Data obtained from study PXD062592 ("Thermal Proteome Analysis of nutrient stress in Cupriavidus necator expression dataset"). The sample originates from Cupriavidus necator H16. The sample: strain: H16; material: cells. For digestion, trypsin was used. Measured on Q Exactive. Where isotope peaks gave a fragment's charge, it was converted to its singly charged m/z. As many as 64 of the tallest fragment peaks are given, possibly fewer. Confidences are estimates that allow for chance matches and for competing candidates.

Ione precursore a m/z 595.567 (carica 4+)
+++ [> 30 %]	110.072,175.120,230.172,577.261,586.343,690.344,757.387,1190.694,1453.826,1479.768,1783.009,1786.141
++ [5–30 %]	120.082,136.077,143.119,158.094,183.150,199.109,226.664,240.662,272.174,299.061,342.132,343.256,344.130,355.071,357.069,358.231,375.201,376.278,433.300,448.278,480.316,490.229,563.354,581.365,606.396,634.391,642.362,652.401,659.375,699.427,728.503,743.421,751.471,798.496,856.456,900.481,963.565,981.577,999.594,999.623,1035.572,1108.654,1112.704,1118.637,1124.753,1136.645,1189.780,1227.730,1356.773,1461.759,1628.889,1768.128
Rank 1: (+229.16)-LHTAVFTHPMDPILSDAER
How sure: 99%
Modifications: a TMT 6/10/11-plex tag on the N-terminus | Calculated mass: 2378.2256 Da | Explained intensity: 44% | From protein: Penicillin G acylase (H16_B2499, Q0JY93) | Species: Cupriavidus necator | Observed mass: 2378.239 Da | Order not fixed by the main ion series: F6-T7, P9-D11, P12-I13, A17-E18
Marked peaks: imm. H at 110.072; tag ion at 230.172; y1 at 175.120; b11 at 1479.768; y6 at 690.344; y5 at 577.261; imm. F at 120.082; b7-H2O at 981.577; y3 at 375.201; y8 at 900.481; b1 at 343.256; PMD internal at 344.130; b4 at 652.401; b3-H2O at 563.354; b11-H2O at 1461.759; b5 at 751.471; b3 at 581.365; b8 at 1136.645; b7 at 999.594; b8-H2O at 1118.637; b2 at 480.316; b4-H2O at 634.391; b2++ at 240.662; a8 at 1108.654; y1-NH3 at 158.094; y4 at 490.229